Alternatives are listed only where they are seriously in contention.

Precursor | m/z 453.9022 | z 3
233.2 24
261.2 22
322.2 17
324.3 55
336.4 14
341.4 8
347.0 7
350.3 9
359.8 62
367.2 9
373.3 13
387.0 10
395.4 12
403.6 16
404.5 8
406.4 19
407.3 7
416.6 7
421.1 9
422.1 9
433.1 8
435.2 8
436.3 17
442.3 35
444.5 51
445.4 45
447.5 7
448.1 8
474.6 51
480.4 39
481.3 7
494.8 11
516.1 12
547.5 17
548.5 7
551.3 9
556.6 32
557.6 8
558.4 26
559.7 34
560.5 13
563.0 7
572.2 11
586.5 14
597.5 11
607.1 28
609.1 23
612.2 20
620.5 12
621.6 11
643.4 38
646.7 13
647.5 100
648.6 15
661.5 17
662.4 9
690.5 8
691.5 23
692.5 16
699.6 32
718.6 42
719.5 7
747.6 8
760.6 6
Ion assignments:
547.5 → y5
661.5 → y6
556.6 → y10^2+
607.1 → y11^2+
586.5 → b5
699.6 → b6
350.3 → b6^2+
572.2 → b10^2+
341.4 → b6-H2O^2+
563.0 → b10-H2O^2+
448.1 → p-H2O^3+
548.5 → y5 isotope
662.4 → y6 isotope
Best candidate: FTLHSINAEEAK, probability 98%
Modified residues: none | Molecular formula: C60H94N16O20 | Precursor error: +1.3 ppm | Share of listed intensity explained: 16% | Backbone bonds with an ion: 6 of 11 | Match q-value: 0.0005 | From protein: 40S ribosomal protein S4 (SELMODRAFT_148442, D8RMP7) | Species: Selaginella moellendorffii | Stretches of unproven order: L3-S5, A8-E10, A11-K12

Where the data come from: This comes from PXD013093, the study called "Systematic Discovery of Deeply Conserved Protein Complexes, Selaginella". The sample comes from Selaginella moellendorffii. The sample: run type: fraction series; material: green tissue; extract: native protein extract, size exclusion chromatography; fraction: SEC fraction 23. Protein digestion was performed with trypsin. The instrument used was Orbitrap Fusion Lumos. Expect fragment mass errors of up to 0.5 m/z.